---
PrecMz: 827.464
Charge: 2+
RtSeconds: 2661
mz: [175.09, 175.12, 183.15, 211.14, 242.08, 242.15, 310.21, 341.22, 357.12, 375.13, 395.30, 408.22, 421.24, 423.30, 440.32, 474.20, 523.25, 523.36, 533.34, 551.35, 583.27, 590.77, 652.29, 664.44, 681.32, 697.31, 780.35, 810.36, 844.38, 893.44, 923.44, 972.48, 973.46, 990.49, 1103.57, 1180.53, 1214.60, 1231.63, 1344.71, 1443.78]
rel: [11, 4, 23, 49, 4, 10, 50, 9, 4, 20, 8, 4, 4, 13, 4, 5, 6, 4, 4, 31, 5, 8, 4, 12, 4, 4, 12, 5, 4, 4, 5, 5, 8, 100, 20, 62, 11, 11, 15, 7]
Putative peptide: PLVIQIPIGAEDNFK (99%)
PTMs: none
Elemental formula: C77H124N18O22
Calculated monoisotopic mass: 1652.9138 Da
Intensity explained: 74%
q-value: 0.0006
Precursor neutral mass: 1652.913 Da
Order taken from the database: P1-L2, G9-A10, N13-K15
Interpreted peaks: y(9) 990.49; b(3) 310.21; b(2) 211.14; b(5) 551.35; a(2) 183.15; y(10) 1103.57; y(12) 1344.71; b(4) 423.30; y(7) 780.35; b(6) 664.44; y(11)-17 1214.60; y(11) 1231.63; internal-IQ 242.15; internal-VIQ 341.22; y(9)-17 973.46; a(4) 395.30; y(13) 1443.78; y(4) 523.25; internal-PIGAED 583.27; y(9)-18 972.48; y(3) 408.22; y(5) 652.29; a(5) 523.36; b(5)-18 533.34; y(8) 893.44

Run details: Organism(s): Nicotiana benthamiana. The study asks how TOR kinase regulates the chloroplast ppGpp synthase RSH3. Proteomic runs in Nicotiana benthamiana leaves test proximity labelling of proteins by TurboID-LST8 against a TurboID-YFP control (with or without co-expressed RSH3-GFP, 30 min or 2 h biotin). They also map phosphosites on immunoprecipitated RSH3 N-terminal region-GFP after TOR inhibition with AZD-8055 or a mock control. Sample conditions: material: leaf; treatment: biotin labelling; time: 2 h; extract: streptavidin enrichment of biotinylated proteins. Digestion was done with trypsin. Mass spectrometer: Q Exactive. Fragmentation method: HCD.